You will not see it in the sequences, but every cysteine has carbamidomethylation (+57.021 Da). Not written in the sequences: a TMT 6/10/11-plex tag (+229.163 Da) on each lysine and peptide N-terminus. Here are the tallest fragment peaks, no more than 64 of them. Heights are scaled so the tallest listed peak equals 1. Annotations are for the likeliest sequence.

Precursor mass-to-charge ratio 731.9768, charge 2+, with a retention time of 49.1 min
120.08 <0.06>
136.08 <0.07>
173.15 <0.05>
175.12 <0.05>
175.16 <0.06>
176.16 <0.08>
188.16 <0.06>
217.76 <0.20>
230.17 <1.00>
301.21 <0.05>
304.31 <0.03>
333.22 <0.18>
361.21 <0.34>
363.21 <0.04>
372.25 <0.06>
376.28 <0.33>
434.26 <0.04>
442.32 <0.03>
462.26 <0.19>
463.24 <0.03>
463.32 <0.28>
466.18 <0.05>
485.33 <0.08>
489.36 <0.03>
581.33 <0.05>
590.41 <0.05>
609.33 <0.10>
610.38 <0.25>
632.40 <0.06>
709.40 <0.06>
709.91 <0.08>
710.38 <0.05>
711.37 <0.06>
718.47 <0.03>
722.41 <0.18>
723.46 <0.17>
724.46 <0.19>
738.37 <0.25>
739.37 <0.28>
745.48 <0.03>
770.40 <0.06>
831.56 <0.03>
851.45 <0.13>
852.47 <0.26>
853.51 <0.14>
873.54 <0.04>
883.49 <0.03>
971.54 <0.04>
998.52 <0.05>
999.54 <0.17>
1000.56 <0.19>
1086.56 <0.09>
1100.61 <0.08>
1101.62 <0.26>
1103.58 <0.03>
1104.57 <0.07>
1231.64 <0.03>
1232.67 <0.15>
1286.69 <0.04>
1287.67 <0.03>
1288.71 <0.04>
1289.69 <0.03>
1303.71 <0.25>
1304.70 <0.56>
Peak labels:
* 120.08 = imm F
* 230.17 = cleaved tag
* 301.21 = b1
* 372.25 = b2
* 376.28 = y1
* 485.33 = b3
* 489.36 = y2
* 590.41 = y3
* 632.40 = b4
* 718.47 = y4
* 723.46 = p-NH3^2+
* 745.48 = b5
* 831.56 = y5
* 873.54 = b6
ID: AALFLQTLK
Posterior probability: 90%
Molecular formula: C64[13C]8H121N13[15N]2O16
Matched intensity: 25%
Bonds covered: 8 of 8
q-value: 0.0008
From protein: Splicing factor, suppressor of white-apricot homolog (Sfswap, D3ZTQ1)
Location: 684-692

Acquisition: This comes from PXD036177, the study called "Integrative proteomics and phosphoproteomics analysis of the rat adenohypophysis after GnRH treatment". Sample source (organism): Rattus norvegicus. Experimental condition: material: adenohypophysis; multiplexed conditions: negative control and GnRH (gonadorelin) treated. Digestion of the proteins employed trypsin. Acquisition details: instrument Q Exactive HF, fragmentation HCD.